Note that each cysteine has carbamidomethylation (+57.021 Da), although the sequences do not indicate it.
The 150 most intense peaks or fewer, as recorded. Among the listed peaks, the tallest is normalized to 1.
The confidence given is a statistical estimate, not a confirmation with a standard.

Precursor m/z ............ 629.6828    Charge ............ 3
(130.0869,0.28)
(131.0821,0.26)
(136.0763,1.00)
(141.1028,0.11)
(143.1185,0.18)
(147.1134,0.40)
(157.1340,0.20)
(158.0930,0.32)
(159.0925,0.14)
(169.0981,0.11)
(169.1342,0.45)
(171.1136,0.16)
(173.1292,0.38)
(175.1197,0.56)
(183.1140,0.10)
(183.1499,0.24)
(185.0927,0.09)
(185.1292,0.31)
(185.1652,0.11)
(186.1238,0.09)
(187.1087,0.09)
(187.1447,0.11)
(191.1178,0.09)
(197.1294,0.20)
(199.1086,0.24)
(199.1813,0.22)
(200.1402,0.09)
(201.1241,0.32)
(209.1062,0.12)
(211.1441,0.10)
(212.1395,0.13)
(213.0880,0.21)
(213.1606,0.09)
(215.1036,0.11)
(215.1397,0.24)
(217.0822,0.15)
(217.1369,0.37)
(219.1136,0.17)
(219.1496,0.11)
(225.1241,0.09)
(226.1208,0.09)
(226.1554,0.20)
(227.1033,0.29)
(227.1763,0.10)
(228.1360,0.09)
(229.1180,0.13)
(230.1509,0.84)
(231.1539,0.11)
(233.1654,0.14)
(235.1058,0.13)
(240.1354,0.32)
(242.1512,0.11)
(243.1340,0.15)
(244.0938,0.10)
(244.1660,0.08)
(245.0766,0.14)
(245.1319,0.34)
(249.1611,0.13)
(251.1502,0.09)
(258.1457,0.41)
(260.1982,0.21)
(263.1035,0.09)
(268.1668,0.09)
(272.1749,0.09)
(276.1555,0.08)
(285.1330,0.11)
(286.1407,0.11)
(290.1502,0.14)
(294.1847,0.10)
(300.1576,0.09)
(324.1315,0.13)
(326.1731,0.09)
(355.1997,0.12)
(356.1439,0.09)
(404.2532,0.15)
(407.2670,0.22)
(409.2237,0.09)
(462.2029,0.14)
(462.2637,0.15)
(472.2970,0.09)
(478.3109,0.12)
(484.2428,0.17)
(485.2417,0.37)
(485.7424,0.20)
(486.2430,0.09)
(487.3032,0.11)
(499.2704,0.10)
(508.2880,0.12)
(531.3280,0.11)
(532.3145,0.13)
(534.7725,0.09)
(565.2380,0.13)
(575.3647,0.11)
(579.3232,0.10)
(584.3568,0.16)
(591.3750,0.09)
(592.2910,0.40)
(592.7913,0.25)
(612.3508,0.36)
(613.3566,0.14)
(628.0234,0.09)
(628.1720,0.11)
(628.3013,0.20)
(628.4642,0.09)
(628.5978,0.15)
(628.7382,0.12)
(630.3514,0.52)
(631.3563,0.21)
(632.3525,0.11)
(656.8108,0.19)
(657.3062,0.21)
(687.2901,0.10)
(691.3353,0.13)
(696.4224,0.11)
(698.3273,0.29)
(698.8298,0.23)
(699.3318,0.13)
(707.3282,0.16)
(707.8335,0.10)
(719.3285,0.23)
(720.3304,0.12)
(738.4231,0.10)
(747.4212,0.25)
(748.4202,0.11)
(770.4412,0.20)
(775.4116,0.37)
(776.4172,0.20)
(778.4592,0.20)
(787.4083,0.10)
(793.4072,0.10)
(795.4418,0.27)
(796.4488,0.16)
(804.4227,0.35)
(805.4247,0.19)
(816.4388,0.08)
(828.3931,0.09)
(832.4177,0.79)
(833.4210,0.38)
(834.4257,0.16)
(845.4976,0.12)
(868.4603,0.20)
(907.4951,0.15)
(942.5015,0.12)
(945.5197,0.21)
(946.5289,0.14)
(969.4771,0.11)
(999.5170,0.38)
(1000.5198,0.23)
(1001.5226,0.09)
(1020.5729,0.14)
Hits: {"RVDAGLYLGFGYLSSIR": "99%"}
Chemical formula: C87H135N23O24
Calculated mass: 1886.0050 Da
Error: +11.4 ppm
Cleavages seen: 11 of 16
Protein match: Lactotransferrin (LTF, H0VHZ5)
Residues: 334-350
Protein's organism: Cavia porcellus
Explained peaks: 175.1197 y1 +R | 462.2637 y4 +SSI | 575.3647 y5 +L | 738.4231 y6 +Y | 795.4418 y7 +G | 942.5015 y8 +F | 999.5170 y9 +G | 816.4388 y15(2+) | 499.2704 b5 | 612.3508 b6 +L | 775.4116 b7 +Y | 945.5197 b9 +LG | 158.0930 y1-NH3 | 584.3568 a6 | 747.4212 a7 | 136.0763 imm(Y) | 613.3566 b6 M+1 | 748.4202 a7 M+1 | 776.4172 b7 M+1 | 796.4488 y7 M+1 | 946.5289 b9 M+1 | 1000.5198 y9 M+1 | 1001.5226 y9 M+2

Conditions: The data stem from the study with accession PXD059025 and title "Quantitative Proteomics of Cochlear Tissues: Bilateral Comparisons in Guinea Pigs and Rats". The study's record names Rattus norvegicus and Cavia porcellus. Sample details: run type: fraction series; material: cochlea (whole tissue); health: healthy; extract: SDS-PAGE in-gel trypsin digest; fraction: gel slice 4. Proteins were subjected to digestion with trypsin. Instrument: Q Exactive (fragmentation by HCD).